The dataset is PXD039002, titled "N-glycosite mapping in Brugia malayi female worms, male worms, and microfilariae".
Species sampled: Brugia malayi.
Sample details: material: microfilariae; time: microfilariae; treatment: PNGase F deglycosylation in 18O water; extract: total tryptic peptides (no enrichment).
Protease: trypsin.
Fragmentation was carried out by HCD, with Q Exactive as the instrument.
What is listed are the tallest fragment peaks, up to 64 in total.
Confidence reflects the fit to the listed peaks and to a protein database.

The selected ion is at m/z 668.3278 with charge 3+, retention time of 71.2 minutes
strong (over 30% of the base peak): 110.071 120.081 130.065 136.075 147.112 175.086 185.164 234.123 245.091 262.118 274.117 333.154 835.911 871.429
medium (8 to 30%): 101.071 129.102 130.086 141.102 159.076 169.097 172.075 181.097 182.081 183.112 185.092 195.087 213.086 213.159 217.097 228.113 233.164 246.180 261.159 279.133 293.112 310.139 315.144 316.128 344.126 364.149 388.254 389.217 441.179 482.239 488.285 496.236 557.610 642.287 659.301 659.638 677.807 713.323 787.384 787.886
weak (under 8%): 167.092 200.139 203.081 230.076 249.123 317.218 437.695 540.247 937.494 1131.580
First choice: NFAPPDMVGHTGVYEAAVK
Probability: 99%
Mass error: -0.1 ppm
Bond coverage: 10 of 18
Residues whose order the peaks leave open: N1-F2, P5-D6, M7-V8, G9-H10, T11-E15
Peak identities: 147.11 is y1 | 246.18 is y2 | 317.22 is y3 | 388.25 is y4 | 937.49 is y9 | 1131.58 is y11 | 787.38 is y15²⁺ | 835.91 is y16²⁺ | 557.61 is y16³⁺ | 871.43 is y17²⁺ | 262.12 is b2 | 333.15 is b3 | 642.29 is b6 | 129.10 is y1-H2O | 130.09 is y1-NH3 | 245.09 is b2-NH3 | 315.14 is b3-H2O | 316.13 is b3-NH3 | 234.12 is a2 | 141.10 is int AP-CO | 159.08 is int TG | 167.09 is int GH-CO | 169.10 is int AP | 185.09 is int PD-CO | 195.09 is int GH | 213.09 is int PD | 293.11 is int YE | 310.14 is int PPD | 344.13 is int PDM | 364.15 is int YEA | 441.18 is int PPDM | 540.25 is int PPDMV | 110.07 is immonium H | 120.08 is immonium F | 136.08 is immonium Y | 787.89 is y15²⁺ iso1